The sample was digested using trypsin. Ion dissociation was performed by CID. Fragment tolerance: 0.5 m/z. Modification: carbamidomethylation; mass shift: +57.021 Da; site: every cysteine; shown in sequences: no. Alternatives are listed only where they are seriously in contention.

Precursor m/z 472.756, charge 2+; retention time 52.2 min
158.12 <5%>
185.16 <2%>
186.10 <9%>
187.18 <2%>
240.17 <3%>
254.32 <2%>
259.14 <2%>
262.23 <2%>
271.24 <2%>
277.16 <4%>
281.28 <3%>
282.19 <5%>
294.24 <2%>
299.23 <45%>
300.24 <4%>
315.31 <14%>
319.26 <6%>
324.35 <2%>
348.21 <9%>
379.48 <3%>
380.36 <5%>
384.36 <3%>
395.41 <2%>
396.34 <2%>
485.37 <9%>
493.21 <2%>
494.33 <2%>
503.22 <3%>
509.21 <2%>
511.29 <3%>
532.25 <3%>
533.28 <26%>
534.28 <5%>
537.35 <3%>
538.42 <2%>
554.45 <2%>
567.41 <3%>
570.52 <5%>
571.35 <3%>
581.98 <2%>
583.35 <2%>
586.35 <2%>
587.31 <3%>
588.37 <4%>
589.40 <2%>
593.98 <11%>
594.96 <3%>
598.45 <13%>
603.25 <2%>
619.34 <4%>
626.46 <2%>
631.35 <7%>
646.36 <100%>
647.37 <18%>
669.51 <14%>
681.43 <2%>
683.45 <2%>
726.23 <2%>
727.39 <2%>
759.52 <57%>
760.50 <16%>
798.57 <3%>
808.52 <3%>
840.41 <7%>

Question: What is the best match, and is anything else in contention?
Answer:
- NAILVDGDK | very high

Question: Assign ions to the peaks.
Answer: a2 = 158.12, b2 = 186.10, y2 = 262.23, a3 = 271.24, b3-H2O = 281.28, b3-NH3 = 282.19, b3 = 299.23, y3 = 319.26, b5 = 511.29, y5 = 533.28, y5 iso1 = 534.28, a6 = 598.45, y6 = 646.36, y6 iso1 = 647.37, b7 = 683.45, y7 = 759.52, y7 iso1 = 760.50, b8 = 798.57

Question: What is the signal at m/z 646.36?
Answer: The signal at m/z 646.36 corresponds to y6, namely the last 6 residues (LVDGDK), charge 1+.

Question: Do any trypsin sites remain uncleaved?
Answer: None.

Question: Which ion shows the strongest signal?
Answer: The identity of the m/z 646.36 peak is y6: the last 6 residues (LVDGDK), charge 1+.

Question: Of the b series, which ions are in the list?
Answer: b2, b3, b5, b7 and b8.